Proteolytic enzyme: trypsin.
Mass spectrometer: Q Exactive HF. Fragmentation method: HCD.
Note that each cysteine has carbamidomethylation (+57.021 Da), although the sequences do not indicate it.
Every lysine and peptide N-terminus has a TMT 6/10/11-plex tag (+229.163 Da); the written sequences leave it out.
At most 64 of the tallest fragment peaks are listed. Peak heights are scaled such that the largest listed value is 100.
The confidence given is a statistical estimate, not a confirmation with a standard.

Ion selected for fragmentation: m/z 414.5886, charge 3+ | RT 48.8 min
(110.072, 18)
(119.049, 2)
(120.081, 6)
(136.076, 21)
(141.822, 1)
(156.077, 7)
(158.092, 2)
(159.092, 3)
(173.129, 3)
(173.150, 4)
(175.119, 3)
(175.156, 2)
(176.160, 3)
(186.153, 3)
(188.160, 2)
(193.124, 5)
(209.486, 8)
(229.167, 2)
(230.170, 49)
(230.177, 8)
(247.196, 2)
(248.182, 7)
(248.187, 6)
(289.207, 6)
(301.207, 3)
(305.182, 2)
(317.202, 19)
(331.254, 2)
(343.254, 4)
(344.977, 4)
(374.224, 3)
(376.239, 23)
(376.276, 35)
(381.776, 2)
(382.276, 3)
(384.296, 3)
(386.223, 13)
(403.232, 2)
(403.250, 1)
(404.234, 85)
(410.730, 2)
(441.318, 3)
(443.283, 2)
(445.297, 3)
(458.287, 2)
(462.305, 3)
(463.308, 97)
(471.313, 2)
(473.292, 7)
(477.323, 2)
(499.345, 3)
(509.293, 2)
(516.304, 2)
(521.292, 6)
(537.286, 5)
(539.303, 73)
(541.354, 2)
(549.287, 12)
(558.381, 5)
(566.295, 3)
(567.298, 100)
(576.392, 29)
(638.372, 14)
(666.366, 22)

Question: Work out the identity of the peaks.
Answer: b3 = 567.298, y2 = 463.308, b2 = 404.234, a3 = 539.303, tag ion = 230.170, y1 = 376.276, y3 = 576.392, a2 = 376.239, b4 = 666.366, immonium Y = 136.076, b1 = 317.202, a4 = 638.372, b2-H2O = 386.223, b3-H2O = 549.287, a1 = 289.207, y3-H2O = 558.381, y2-H2O = 445.297

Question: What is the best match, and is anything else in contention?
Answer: SSYVLSK, probability 99%